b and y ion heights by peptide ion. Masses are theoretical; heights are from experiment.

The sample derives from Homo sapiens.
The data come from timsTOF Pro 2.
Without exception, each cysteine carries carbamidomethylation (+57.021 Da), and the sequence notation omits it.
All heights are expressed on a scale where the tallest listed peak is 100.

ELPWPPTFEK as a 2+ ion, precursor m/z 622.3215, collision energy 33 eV
[623.319:100] "b5"
[621.324:92] "y5"
[718.377:65] "y6"
[1001.509:57] "y8"
[904.456:45] "y7"
[1097.530:36] "b9"
[526.266:35] "b4"
[720.372:21] "b6"

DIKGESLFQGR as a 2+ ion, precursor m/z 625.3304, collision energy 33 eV
[893.448:100] "y8"
[357.213:56] "b3"
[743.393:52] "b7"
[620.352:46] "y5"
[543.277:42] "b5"
[707.383:41] "y6"
[507.267:36] "y4"
[630.309:33] "b6"
[1021.543:33] "y9"
[1075.542:32] "b10"
[360.199:32] "y3"
[414.235:30] "b4"
[836.426:28] "y7"

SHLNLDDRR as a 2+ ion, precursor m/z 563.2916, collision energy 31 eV
[674.358:100] "y5"
[452.225:95] "b4"
[901.485:67] "y7"
[788.401:64] "y6"
[795.363:42] "b7"

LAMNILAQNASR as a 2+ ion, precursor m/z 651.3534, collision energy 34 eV
[575.290:100] "y5"
[759.411:74] "y7"
[430.212:48] "b4"
[646.327:47] "y6"
[543.296:46] "b5"
[1117.578:42] "y10"
[855.476:39] "b8"
[656.380:39] "b6"
[969.519:33] "b9"
[986.538:30] "y9"